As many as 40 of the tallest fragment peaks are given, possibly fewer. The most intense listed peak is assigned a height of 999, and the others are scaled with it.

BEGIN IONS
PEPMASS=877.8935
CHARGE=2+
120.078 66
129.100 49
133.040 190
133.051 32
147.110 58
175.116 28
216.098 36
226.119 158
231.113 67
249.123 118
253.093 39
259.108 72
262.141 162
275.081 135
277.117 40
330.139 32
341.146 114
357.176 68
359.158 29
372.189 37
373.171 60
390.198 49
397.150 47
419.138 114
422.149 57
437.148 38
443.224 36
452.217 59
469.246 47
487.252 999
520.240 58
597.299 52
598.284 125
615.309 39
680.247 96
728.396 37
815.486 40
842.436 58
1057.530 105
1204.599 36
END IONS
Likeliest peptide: EFC(cam)NFSQNLQPQDK
Confidence in the match: 99%
Lower-ranked matches: none found
PTMs: carbamidomethylation on C3
Molecular formula: C75H111N21O26S
Matched intensity: 81%
Cleavages seen: 11 of 13
Neutral mass: 1753.772 Da
Order not fixed by the main ion series: E1-F2, S6-Q7
Interpreted peaks: y1 147.110, y2 262.141, y3 390.198, y4 487.252, y5 615.309, y6 728.396, y7 842.436, y9 1057.530, y10 1204.599, b2 277.117, b3 437.148, y3-H2O 372.189, y3-NH3 373.171, y4-H2O 469.246, y5-H2O 597.299, y5-NH3 598.284, b2-H2O 259.108, b3-H2O 419.138, b5-H2O 680.247, a2 249.123, internal SQ 216.098, internal QP 226.119, internal C(cam)N 275.081, internal SQN 330.139, internal PQD 341.146, internal FC(cam)N 422.149, internal SQNL 443.224, Imm-F 120.078

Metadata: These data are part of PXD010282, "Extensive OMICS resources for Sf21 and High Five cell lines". Species listed for the study: Spodoptera frugiperda and Trichoplusia ni. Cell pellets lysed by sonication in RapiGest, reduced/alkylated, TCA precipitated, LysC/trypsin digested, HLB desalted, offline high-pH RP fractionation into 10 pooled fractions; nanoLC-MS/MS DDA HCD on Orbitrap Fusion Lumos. Experimental condition: strain: Sf21; material: cells; extract: tryptic peptides, high pH reversed-phase prefractionated; method: MaxQuant Andromeda peak list, HCD FTMS. The sample was digested using trypsin. Note that fragments of known charge are reported as if singly charged.